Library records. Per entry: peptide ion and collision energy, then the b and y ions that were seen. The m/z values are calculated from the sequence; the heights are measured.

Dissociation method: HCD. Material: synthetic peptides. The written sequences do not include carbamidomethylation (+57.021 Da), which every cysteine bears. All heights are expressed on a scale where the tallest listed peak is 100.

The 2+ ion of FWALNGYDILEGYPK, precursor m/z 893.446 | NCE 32
147.113 5 y1
244.166 53 y2
334.155 100 b2
405.192 77 b3
407.229 9 y3
464.250 32 y4
593.293 23 y5
632.319 2 b5
706.377 21 y6
819.461 18 y7
934.488 22 y8
1080.515 2 b9
1097.551 14 y9
1154.573 44 y10
1268.616 47 y11
1381.700 26 y12
1452.737 37 y13

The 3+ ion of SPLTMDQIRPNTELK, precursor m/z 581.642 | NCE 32
147.113 31 y1
185.092 26 b2
260.197 28 y2
298.176 4 b3
549.817 12 y9^2+
607.330 12 y10^2+
672.851 33 y11^2+
701.383 11 y6
723.375 100 y12^2+
779.917 71 y13^2+
828.443 3 y14^2+
857.484 3 y7

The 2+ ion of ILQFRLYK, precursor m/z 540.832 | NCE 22
147.113 37 y1
227.175 54 b2
310.176 10 y2
355.234 18 b3
386.247 3 b6^2+
423.260 4 y3
427.748 70 y6^2+
467.779 5 b7^2+
484.290 60 y7^2+
579.361 7 y4
658.404 7 b5
726.430 39 y5
771.488 16 b6
854.488 100 y6
934.551 46 b7
967.572 11 y7

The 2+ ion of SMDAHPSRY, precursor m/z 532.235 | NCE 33
182.081 1 y1
219.080 8 b2
330.167 12 y5^2+
334.107 17 b3
338.182 1 y2
365.685 4 y6^2+
405.144 3 b4
423.199 9 y7^2+
425.214 3 y3
441.698 3 b8^2+
488.719 5 y8^2+
522.267 100 y4
542.203 11 b5
659.326 19 y5
730.363 13 y6
845.390 24 y7
976.431 1 y8

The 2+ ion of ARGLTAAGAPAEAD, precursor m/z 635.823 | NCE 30
134.045 10 y1
205.082 15 y2
228.146 1 b2
334.124 4 y3
349.701 3 b8^2+
385.219 8 b9^2+
398.251 1 b4
405.162 1 y4
433.746 13 b10^2+
469.264 6 b11^2+
499.299 2 b5
502.214 41 y5
533.786 9 b12^2+
569.304 1 b13^2+
570.336 4 b6
573.251 2 y6
630.273 1 y7
641.373 9 b7
698.394 10 b8
701.310 1 y8
769.432 100 b9
772.347 1 y9
866.484 1 b10
937.521 14 b11
1066.564 17 b12

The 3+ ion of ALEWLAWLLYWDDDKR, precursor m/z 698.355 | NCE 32
175.119 17 y1
185.128 68 b2
303.214 49 y2
314.171 20 b3
417.691 6 y6^2+
418.241 9 y3
499.222 7 y7^2+
500.250 18 b4
533.268 14 y4
555.764 12 y8^2+
612.306 12 y9^2+
613.334 7 b5
648.295 27 y5
684.372 4 b6
705.346 24 y10^2+
740.865 31 y11^2+
797.407 22 y12^2+
834.374 64 y6
870.451 2 b7
890.446 15 y13^2+
954.968 13 y14^2+
983.535 2 b8
997.437 100 y7
1096.619 3 b9
1110.521 91 y8
1223.605 51 y9
1409.685 25 y10
1480.722 23 y11
1593.806 3 y12

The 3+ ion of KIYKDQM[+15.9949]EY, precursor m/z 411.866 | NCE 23
182.081 48 y1
242.186 6 b2
324.689 5 b5^2+
388.719 4 b6^2+
405.250 14 b3
462.236 21 b7^2+
526.758 100 b8^2+

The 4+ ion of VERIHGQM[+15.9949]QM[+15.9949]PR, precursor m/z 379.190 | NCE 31
136.589 3 y2^2+
175.119 41 y1
229.118 2 b2
272.172 100 y2
318.185 8 b5^2+
323.164 2 b8^3+
346.696 7 b6^2+
385.219 12 b3
410.725 64 b7^2+
419.207 10 y3
484.243 35 b8^2+
498.303 4 b4
547.266 3 y4
548.272 5 b9^2+
565.266 2 y9^2+
635.362 14 b5
692.384 8 b6
820.442 5 b7

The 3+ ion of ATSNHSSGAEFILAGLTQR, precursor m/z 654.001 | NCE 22
175.119 2 y1
303.178 5 y2
379.730 10 y7^2+
404.225 17 y3
471.699 3 b10^2+
517.309 14 y4
545.233 59 b11^2+
574.327 100 y10^2+
574.331 100 y5
601.775 99 b12^2+
645.368 85 y6
658.318 70 b13^2+
693.836 46 b14^2+
722.347 19 b15^2+
758.452 56 y7
778.889 9 b16^2+
813.349 4 b9
829.413 4 b17^2+
871.536 5 y8
942.391 12 b10
1089.460 40 b11
1202.544 22 b12

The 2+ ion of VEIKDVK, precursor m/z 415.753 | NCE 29
147.113 67 y1
229.118 56 b2
246.181 100 y2
301.697 7 y5^2+
342.202 3 b3
361.208 21 y3
366.219 8 y6^2+
470.297 2 b4
489.303 19 y4
585.324 63 b5
602.387 65 y5
684.393 3 b6
731.430 36 y6

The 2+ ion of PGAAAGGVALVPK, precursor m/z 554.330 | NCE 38
147.113 18 y1
155.081 40 b2
226.119 54 b3
244.166 100 y2
297.156 30 b4
343.234 9 y3
368.193 12 b5
425.214 3 b6
456.318 2 y4
482.236 8 b7
527.355 3 y5
581.304 14 b8
626.424 1 y6
652.341 26 b9
683.445 1 y7
740.466 7 y8
765.425 11 b10
811.504 6 y9
864.494 2 b11
882.541 3 y10
953.578 1 y11
1010.599 4 y12